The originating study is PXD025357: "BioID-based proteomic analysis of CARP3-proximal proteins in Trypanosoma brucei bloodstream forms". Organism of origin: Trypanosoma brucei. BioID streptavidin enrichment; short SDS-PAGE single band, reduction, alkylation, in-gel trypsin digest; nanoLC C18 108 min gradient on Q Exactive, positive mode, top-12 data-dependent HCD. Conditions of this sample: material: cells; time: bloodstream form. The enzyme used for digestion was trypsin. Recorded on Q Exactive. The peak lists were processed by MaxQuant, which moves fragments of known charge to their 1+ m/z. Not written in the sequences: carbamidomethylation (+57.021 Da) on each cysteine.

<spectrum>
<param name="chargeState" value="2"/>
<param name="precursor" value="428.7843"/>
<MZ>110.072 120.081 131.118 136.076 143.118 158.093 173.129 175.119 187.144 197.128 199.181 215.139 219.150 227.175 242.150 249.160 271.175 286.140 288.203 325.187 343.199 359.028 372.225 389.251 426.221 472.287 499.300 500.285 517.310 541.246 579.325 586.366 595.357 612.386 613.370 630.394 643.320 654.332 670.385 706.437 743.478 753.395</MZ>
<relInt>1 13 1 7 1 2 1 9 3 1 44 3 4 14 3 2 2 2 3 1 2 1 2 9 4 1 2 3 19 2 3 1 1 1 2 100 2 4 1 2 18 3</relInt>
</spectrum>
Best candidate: IILQTIR (very strong)
Modified residues: none | Calculated mass: 855.5542 Da | Mass error: -0.2 ppm | Cleavages seen: 6 of 6 | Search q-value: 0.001 | From protein: NGG1 interacting factor 3-like (Tb11.02.5000, Q384V6) | Measured neutral mass: 855.554 Da
Labelled peaks:
mz,ion
158.09,y1-NH3
175.12,y1
187.14,internal-TI-CO
197.13,internal-TI-H2O
199.18,a2
215.14,internal-TI
227.18,b2
242.15,internal-LQ
271.18,y2-NH3
288.20,y2
325.19,internal-LQT-H2O
343.20,internal-LQT
372.23,y3-NH3
389.25,y3
499.30,y4-H2O
500.29,y4-NH3
517.31,y4
612.39,y5-H2O
613.37,y5-NH3
630.39,y5
743.48,y6